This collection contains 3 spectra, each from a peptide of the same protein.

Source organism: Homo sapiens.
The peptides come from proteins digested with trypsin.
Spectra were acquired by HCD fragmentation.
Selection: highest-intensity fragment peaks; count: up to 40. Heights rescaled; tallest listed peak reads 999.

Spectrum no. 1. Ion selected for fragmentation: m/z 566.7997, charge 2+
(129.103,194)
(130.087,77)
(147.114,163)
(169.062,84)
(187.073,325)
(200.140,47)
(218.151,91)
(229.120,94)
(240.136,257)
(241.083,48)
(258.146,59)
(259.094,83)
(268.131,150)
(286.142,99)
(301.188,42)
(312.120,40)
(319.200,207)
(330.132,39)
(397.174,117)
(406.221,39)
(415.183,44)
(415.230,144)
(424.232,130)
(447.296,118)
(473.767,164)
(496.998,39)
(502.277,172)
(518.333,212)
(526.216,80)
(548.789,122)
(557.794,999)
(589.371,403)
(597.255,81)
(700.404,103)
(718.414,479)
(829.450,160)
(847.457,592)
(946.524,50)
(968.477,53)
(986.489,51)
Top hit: EGVEEAAKTAK
Certainty: very high, 99%
Identified fragments:
mz,ion
129.103,y1-H2O
130.087,y1-NH3
147.114,y1
169.062,b2-H2O
187.073,b2
200.140,y2-H2O
218.151,y2
229.120,internal-VE
241.083,internal-EE-H2O
258.146,a3
259.094,internal-EE
268.131,b3-H2O
286.142,b3
301.188,y3-H2O
312.120,internal-EEA-H2O
319.200,y3
330.132,internal-EEA
397.174,b4-H2O
415.183,b4
415.230,y8-H2O++
424.232,y8++
447.296,y4
473.767,y9++
502.277,y10++
518.333,y5
526.216,b5-H2O
557.794,precursor-H2O++
589.371,y6
597.255,b6-H2O
700.404,y7-H2O
718.414,y7
829.450,y8-H2O
847.457,y8
946.524,y9
968.477,b10-H2O
986.489,b10

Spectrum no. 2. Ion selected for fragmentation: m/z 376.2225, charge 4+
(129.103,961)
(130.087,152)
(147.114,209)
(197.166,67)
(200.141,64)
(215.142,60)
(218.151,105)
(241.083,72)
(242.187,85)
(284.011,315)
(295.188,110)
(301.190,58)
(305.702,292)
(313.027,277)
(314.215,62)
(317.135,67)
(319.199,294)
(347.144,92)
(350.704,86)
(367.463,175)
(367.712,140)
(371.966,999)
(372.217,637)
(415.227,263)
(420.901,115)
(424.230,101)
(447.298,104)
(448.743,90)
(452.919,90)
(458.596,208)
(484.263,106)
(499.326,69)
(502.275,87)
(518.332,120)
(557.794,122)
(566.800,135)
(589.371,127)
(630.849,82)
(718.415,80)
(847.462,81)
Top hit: KIKEGVEEAAKTAK
Certainty: very high, 99%
Identified fragments:
mz,ion
129.103,y1-H2O
130.087,y1-NH3
147.114,y1
200.141,y2-H2O
218.151,y2
242.187,b2
295.188,y6++
301.190,y3-H2O
319.199,y3
350.704,y7-H2O++
371.966,precursor-NH3++++
372.217,precursor-NH3++++ isotope
415.227,y8-H2O++
420.901,y12+++
424.230,y8++
447.298,y4
448.743,b8-NH3++
458.596,y13+++
484.263,b9-NH3++
499.326,b4
502.275,y10++
518.332,y5
557.794,y11-H2O++
566.800,y11++
589.371,y6
630.849,y12++
718.415,y7
847.462,y8

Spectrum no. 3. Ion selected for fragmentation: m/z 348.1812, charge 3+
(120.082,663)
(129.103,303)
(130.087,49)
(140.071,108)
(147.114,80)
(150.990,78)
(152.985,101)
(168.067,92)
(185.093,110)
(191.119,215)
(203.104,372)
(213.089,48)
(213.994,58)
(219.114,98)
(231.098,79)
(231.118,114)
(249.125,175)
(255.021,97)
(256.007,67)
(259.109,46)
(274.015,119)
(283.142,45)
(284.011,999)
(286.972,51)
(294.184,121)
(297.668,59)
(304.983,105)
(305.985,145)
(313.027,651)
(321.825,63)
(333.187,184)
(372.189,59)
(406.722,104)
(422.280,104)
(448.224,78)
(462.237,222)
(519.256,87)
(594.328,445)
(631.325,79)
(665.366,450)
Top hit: TEFAGDKFK
Certainty: very high, 99%
Identified fragments:
mz,ion
120.082,imm F
129.103,y1-H2O
130.087,y1-NH3
147.114,y1
191.119,internal-FA-CO
203.104,a2
213.089,b2-H2O
219.114,internal-FA
231.098,b2
294.184,y2
297.668,y5++
333.187,y6++
372.189,internal-AGDK
406.722,y7++
422.280,y3
448.224,internal-GDKF
462.237,y8-H2O++
594.328,y5
665.366,y6

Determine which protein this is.
Mitochondrial import inner membrane translocase subunit TIM44 (TIMM44, O43615).

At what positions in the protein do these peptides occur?
KIKEGVEEAAKTAK (144-157), EGVEEAAKTAK (147-157), TEFAGDKFK (211-219).

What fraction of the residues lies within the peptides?
23 of 452 amino acid residues (5%).